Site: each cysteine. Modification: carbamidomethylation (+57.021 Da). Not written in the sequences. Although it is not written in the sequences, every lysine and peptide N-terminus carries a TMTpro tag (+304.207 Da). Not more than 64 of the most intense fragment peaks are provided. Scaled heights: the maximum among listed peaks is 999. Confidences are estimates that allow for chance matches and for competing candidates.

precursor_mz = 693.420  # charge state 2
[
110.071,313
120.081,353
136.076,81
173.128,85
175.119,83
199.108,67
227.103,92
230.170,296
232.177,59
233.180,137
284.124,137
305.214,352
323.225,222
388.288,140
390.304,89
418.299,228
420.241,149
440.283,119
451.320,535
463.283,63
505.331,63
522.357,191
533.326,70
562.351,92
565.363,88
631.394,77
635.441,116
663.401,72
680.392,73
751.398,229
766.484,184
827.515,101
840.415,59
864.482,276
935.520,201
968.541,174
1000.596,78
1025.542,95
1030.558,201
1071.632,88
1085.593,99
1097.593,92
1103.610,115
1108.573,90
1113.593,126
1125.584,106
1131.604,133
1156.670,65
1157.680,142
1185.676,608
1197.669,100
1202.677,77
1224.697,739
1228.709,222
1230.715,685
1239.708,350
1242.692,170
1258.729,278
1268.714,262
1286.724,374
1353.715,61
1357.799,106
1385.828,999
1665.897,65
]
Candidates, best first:
1. LSDMLAK (confidence 99%)
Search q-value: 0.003
Protein: Pleckstrin homology domain-containing family G member 5 (Plekhg5, Q6RFZ7)
Location: 513-519
Organism: Rattus norvegicus
Precursor neutral mass: 1384.825 Da
Order taken from the database: none
Explained peaks:
y(1) 451.32
y(2) 522.36
y(3) 635.44
y(4) 766.48
y(6) 968.54
b(1) 418.30
b(2) 505.33
b(4) 751.40
b(5) 864.48
b(6) 935.52
a(1) 390.30
prec 1385.83
cleaved tag 305.21

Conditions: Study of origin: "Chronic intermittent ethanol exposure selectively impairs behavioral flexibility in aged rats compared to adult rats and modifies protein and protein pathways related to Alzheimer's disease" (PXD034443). The material is from Rattus norvegicus. Recorded for this sample: material: hippocampus; time: young adult (8 weeks old at start); tmt mix: ethanol gavage and water gavage rats; fraction: 13. The proteins underwent trypsin digestion. The peptides were measured on Q Exactive HF.